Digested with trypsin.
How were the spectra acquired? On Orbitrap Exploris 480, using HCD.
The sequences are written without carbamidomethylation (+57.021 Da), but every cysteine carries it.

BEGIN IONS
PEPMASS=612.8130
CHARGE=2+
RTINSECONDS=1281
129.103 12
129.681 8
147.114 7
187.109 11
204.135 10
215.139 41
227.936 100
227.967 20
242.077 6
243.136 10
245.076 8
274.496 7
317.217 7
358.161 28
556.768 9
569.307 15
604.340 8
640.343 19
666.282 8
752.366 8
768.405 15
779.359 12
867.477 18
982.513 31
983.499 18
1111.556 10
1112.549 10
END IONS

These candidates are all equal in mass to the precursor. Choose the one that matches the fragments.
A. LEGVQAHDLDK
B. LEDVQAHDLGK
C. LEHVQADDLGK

LEDVQAHDLGK, option B.

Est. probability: 0.99
Marked peaks:
129.103,y_1-H2O
147.114,y_1
187.109,y_2-NH3
204.135,y_2
215.139,a_2
243.136,b_2
245.076,internal-ED
317.217,y_3
358.161,b_3
569.307,y_5
640.343,y_6
768.405,y_7
867.477,y_8
982.513,y_9
1111.556,y_10